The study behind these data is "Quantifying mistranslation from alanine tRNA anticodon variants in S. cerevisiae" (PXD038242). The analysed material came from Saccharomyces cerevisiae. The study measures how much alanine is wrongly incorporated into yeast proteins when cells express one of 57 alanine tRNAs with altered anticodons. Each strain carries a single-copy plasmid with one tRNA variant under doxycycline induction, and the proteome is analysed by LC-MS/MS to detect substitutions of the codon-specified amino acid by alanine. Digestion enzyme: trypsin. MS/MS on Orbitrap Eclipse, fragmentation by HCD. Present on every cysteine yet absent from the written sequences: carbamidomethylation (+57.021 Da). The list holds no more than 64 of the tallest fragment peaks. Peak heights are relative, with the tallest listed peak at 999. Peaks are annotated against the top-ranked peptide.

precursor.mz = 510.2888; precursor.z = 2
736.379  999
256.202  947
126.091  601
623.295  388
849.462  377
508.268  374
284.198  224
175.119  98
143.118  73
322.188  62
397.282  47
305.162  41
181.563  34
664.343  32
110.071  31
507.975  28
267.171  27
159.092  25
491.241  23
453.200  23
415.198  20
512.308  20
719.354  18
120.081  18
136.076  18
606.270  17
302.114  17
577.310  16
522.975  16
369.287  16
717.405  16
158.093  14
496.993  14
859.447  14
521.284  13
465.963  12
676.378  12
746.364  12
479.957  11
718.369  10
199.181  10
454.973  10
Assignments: immonium F 120.08, immonium K(ac)-NH3 126.09, a1 143.12, y1-NH3 158.09, immonium W 159.09, y1 175.12, a2 256.20, b2-NH3 267.17, b2 284.20, DW internal 302.11, y2-NH3 305.16, y2 322.19, a3 369.29, b3 397.28, IDW internal 415.20, y3-NH3 491.24, y3 508.27, b4 512.31, y4-NH3 606.27, y4 623.30, y5-H2O 718.37, y5-NH3 719.35, y5 736.38, y6 849.46
Proposed sequence: K[Acetyl]LIDWFR
Match confidence: 0.99
Mods: acetylation on K1; Explained intensity: 93%; Organism: Saccharomyces cerevisiae; Order not fixed by the main ion series: none